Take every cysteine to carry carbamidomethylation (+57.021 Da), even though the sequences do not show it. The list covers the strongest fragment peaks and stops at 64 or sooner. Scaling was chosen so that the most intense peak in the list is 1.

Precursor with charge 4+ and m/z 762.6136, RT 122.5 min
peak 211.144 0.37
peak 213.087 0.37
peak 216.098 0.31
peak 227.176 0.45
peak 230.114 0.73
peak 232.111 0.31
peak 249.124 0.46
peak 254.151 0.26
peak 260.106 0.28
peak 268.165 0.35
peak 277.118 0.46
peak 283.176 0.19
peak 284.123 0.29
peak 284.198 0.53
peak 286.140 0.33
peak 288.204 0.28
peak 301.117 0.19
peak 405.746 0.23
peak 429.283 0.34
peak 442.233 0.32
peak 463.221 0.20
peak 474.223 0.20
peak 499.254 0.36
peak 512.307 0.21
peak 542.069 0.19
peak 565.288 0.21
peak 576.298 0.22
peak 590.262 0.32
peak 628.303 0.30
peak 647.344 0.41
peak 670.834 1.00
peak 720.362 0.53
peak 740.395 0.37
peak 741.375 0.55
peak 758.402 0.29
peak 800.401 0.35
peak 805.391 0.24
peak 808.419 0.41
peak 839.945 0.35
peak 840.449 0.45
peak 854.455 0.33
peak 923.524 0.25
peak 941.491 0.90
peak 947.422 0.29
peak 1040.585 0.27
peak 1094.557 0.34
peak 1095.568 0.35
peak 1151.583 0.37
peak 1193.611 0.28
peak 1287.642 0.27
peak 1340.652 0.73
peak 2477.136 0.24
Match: AFADNAPIPGEFAFCVPDSASHVALSSNR (good)
Mods: only the fixed ones
Molecular formula: C134H199N37O43S
Theoretical neutral mass: 3046.4243 Da
Precursor mass error: +0.3 ppm
Intensity explained: 27%
Backbone bonds with an ion: 7 of 28
Protein match: Phospholipid-binding protein (ybhB, Q1LRC1)
Residues: 7-35
Protein's organism: Cupriavidus metallidurans
Peak labels:
- 670.83: y13 2+
- 1340.65: y13
- 720.36: y14 2+
- 284.20: int VAL
- 647.34: y6
- 800.40: b8
- 268.17: int IPG
- 590.26: b6
- 442.23: y8 2+
- 284.12: int PGE
- 463.22: y4

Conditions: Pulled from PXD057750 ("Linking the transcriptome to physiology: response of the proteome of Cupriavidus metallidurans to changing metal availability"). organism=Cupriavidus metallidurans CH34. Cupriavidus metallidurans CH34 and its plasmid-free derivative AE104 were challenged with a toxic metal mix or starved of metals with EDTA and compared with untreated controls. Label-free bottom-up proteomics measured the proteome changes after 3 hours (1.5 cell duplications), in soluble and membrane fractions. Sample details: medium: Tris-buffered mineral salt medium with sodium gluconate. The proteins underwent trypsin digestion. The mass spectrometer used was Orbitrap Exploris 480, with HCD as the fragmentation method.